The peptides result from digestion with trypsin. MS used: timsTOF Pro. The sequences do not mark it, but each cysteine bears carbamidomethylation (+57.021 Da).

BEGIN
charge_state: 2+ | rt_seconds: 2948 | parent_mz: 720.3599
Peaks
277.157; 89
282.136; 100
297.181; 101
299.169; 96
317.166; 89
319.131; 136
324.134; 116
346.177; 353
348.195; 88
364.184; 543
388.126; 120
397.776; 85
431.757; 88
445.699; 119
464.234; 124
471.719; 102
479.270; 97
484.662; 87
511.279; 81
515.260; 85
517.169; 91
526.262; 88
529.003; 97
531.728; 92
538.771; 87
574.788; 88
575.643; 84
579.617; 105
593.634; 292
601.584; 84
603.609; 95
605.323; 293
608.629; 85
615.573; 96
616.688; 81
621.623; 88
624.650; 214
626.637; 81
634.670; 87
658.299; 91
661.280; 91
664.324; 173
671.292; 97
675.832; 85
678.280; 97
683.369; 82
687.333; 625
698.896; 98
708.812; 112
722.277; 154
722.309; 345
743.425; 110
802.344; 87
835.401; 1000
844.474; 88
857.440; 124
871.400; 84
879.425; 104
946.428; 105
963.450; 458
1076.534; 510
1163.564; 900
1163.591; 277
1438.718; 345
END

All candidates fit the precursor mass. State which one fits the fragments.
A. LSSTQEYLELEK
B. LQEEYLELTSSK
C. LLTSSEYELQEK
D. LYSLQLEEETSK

Which one? D, LYSLQLEEETSK. Series b and y, matched ions: 1 for A, 0 for B, 0 for C and 10 for D.

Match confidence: 99%
Peak assignments:
| m/z | ion |
|---|---|
| 464.23 | y4 |
| 722.31 | y6 +EE |
| 835.40 | y7 +L |
| 963.45 | y8 +Q |
| 1076.53 | y9 +L |
| 538.77 | y9 2+ |
| 1163.59 | y10 +S |
| 277.16 | b2 +LY |
| 364.18 | b3 +S |
| 605.32 | b5 +LQ |
| 946.43 | y8-NH3 |
| 346.18 | b3-H2O |